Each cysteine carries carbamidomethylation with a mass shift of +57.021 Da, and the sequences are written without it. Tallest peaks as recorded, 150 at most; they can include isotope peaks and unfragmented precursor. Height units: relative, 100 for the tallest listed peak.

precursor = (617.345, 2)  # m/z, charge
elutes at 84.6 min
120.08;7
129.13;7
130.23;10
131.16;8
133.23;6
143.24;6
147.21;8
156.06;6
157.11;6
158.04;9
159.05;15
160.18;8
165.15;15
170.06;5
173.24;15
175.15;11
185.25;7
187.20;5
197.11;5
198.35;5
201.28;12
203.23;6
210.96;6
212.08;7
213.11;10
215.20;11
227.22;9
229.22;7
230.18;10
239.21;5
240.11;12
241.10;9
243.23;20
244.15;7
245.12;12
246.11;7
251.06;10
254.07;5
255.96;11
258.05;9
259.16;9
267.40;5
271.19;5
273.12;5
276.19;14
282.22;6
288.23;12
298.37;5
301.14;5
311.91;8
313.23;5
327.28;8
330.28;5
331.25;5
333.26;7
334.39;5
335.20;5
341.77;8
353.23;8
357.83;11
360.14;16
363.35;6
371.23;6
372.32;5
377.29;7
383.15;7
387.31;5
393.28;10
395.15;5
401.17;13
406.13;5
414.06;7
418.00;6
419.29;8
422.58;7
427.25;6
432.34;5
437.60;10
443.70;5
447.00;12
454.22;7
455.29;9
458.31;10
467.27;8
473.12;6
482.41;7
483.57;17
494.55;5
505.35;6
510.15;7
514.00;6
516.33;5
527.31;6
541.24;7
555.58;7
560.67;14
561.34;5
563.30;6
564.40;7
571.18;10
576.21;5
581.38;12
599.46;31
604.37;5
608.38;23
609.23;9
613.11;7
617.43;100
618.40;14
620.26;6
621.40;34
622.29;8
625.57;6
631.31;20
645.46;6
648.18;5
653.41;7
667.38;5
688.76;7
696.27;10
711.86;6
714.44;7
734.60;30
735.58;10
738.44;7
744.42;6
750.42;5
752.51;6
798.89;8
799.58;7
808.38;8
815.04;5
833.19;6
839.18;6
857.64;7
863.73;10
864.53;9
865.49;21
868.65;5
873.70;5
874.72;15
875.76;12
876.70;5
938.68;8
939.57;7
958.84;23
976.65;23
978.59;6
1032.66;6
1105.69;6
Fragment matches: 175.15 -> y1 +R, 288.23 -> y2 +I, 401.17 -> y3 +I, 564.40 -> y4 +Y, 621.40 -> y5 +G, 734.60 -> y6 +L, 976.65 -> y8 +LE, 1105.69 -> y9 +E, 258.05 -> b2 +QE, 371.23 -> b3 +L, 157.11 -> y1-H2O, 271.19 -> y2-NH3, 240.11 -> b2-H2O, 353.23 -> b3-H2O, 230.18 -> a2, 608.38 -> precursor-H2O++, 622.29 -> y5 13C, 735.58 -> y6 13C
Rank 1: QELELGYIIR
Match confidence: 0.99
Other candidates: none
Modified residues: none; Elemental formula: C56H92N14O17; Theoretical neutral mass: 1232.6765 Da; Explained intensity: 17%; Source protein: RiboL-PSP-HEPN domain-containing protein (DR_0219, Q9RXT7); Organism: Deinococcus radiodurans; Order taken from the database: none

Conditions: The digest was prepared with trypsin. MS2 fragmentation method: HCD. Expect fragment mass errors of up to 0.5 m/z.